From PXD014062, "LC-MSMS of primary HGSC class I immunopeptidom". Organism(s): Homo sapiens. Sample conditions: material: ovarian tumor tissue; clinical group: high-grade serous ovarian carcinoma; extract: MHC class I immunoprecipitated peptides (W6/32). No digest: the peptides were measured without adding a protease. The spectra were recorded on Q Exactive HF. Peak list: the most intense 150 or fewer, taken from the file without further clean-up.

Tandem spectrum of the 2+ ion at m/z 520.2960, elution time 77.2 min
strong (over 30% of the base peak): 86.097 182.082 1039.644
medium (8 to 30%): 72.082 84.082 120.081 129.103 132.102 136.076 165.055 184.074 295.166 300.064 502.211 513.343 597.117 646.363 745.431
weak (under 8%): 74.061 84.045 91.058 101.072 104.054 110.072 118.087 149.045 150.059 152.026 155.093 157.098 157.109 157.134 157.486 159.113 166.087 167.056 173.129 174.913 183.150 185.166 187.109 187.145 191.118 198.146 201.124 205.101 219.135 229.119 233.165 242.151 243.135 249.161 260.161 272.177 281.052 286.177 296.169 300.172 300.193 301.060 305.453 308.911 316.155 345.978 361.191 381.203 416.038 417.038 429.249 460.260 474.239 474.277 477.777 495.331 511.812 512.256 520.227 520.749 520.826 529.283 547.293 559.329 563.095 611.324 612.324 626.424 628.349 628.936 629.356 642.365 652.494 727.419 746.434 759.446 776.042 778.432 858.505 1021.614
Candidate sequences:
- TMKVVSVLY 0.99
Theoretical neutral mass: 1038.5784 Da
Precursor error: -0.9 ppm
Intensity explained: 54%
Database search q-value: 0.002
Protein: V-set domain-containing T-cell activation inhibitor 1 (VTCN1, Q7Z7D3)
Protein positions: 207-215
Taxon: Homo sapiens
Neutral mass: 1038.577 Da
Fragment assignments:
immonium L/I: 86.097
y1: 182.082
immonium Y: 136.076
immonium V: 72.082
b7: 745.431
y2: 295.166
immonium K-NH3: 84.082
b6: 646.363
b4: 460.260
a2: 205.101
b6-H2O: 628.349
b7-H2O: 727.419
b5: 559.329
immonium M: 104.054
int(SVL): 300.193
int(VS): 187.109
int(VVS): 286.177
y2 isotope: 296.169
b3: 361.191
a1: 74.061
int(VS-CO): 159.113
b7 isotope: 746.434
b6-H2O isotope: 629.356